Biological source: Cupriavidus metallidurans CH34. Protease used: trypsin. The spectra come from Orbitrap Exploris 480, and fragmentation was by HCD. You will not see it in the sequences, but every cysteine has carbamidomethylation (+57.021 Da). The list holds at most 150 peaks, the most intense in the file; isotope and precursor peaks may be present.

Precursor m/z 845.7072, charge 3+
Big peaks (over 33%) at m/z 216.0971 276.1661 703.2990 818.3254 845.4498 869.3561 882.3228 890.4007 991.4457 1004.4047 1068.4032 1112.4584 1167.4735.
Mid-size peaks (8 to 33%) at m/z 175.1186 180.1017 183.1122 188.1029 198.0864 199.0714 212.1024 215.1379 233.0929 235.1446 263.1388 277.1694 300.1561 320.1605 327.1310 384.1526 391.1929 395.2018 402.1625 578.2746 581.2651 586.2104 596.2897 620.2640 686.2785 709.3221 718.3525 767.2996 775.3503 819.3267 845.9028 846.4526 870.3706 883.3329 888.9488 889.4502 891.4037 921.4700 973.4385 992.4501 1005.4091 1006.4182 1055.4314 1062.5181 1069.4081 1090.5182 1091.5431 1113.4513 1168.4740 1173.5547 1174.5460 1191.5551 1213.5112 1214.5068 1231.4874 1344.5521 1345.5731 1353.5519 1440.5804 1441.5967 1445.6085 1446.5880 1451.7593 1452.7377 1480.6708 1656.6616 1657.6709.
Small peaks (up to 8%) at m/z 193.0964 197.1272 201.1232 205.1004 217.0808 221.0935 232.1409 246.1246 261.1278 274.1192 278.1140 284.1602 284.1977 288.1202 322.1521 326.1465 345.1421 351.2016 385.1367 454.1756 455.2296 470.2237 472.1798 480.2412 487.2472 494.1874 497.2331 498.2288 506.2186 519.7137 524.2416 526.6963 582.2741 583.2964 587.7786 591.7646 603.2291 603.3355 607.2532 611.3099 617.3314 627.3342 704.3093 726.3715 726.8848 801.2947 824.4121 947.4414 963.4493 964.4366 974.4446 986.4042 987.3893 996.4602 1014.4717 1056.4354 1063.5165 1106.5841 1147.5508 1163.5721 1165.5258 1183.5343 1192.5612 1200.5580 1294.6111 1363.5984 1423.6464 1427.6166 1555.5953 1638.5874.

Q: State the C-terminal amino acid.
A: Arginine (R).

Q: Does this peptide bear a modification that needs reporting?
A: No.

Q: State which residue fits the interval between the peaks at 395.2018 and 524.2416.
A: That is a gap of 129.0398, so it matches glutamate (E) (residue mass 129.0426).

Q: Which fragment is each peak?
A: y_1 175.1186; y_3 395.2018; y_8-NH3^2+ 519.7137; y_4 524.2416; y_5 581.2651; b_11-NH3^2+ 587.7786; b_11^2+ 596.2897; b_5 603.3355; y_10^2+ 607.2532; y_6 709.3221; b_6 718.3525; y_7 869.3561; b_8 890.4007; b_8 iso1 891.4037; a_9 963.4493; b_9-H2O 973.4385; b_9-H2O iso1 974.4446; b_9 991.4457; b_9 iso1 992.4501; y_8 1055.4314; y_8 iso1 1056.4354; a_10 1062.5181; a_10 iso1 1063.5165; b_10 1090.5182; y_9 1112.4584; a_11 1163.5721; b_11-H2O 1173.5547; b_11 1191.5551; b_11 iso1 1192.5612; y_10 1213.5112; y_10 iso1 1214.5068; y_11 1344.5521; b_13 1423.6464; y_12 1445.6085; b_14 1480.6708

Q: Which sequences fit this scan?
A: RGFLEDGDTVTMTGWCQGEGYR
Est. probability: 0.99
Runners-up: none found

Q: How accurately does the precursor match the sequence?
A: Error in ppm: +1.7 (calculated m/z 845.7058).

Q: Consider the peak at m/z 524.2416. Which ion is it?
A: Identity of m/z 524.2416: y_4 - the last 4 residues (EGYR), charge 1+.